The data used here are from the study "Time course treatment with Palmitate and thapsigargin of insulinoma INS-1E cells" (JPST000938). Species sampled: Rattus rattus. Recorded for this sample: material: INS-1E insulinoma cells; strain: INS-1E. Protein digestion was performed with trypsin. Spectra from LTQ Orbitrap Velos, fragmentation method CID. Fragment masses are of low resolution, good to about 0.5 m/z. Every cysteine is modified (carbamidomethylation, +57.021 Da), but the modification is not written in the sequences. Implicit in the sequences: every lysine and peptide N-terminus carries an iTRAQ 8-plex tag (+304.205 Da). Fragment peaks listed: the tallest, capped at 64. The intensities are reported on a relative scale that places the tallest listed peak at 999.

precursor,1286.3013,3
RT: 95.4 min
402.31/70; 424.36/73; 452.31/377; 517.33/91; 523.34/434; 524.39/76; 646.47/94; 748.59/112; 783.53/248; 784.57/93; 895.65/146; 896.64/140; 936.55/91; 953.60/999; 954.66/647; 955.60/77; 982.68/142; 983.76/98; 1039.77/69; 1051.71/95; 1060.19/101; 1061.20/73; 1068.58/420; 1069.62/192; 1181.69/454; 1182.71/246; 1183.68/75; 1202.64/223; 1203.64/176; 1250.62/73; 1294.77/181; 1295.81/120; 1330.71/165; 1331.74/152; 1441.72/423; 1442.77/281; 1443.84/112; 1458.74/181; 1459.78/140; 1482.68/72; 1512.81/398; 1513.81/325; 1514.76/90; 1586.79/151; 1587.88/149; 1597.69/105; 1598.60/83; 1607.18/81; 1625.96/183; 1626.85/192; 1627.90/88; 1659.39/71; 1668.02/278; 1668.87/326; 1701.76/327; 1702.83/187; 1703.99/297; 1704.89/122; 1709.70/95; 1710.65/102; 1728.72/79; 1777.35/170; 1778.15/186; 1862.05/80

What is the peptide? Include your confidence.
* FAPQFSGYQQQDCQELLAFLLDGLHEDLNR	99%

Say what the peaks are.
402.31 [y3] | 424.36 [a1] | 452.31 [b1] | 517.33 [y4] | 523.34 [b2] | 524.39 [b2 iso1] | 646.47 [y5] | 748.59 [b4] | 783.53 [y6] | 784.57 [y6 iso1] | 895.65 [b5] | 936.55 [y8-NH3] | 953.60 [y8] | 954.66 [y8 iso1] | 982.68 [b6] | 983.76 [b6 iso1] | 1039.77 [b7] | 1060.19 [b15^2] | 1068.58 [y9] | 1069.62 [y9 iso1] | 1181.69 [y10] | 1182.71 [y10 iso1] | 1202.64 [b8] | 1203.64 [b8 iso1] | 1294.77 [y11] | 1295.81 [y11 iso1] | 1330.71 [b9] | 1331.74 [b9 iso1] | 1441.72 [y12] | 1442.77 [y12 iso1] | 1458.74 [b10] | 1459.78 [b10 iso1] | 1512.81 [y13] | 1513.81 [y13 iso1] | 1586.79 [b11] | 1587.88 [b11 iso1] | 1625.96 [y14] | 1626.85 [y14 iso1] | 1668.02 [y28^2] | 1701.76 [b12] | 1702.83 [b12 iso1] | 1728.72 [b27^2] | 1862.05 [b13]

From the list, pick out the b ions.
b1, b2, b4, b5, b6, b7, b8, b9, b10, b11, b12, b13, b15 and b27.

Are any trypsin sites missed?
No missed cleavages.

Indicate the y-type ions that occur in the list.
y3, y4, y5, y6, y8, y9, y10, y11, y12, y13, y14 and y28.

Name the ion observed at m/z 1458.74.
The peak at m/z 1458.74 comes from b10, that is, the first 10 residues (FAPQFSGYQQ), charge 1+.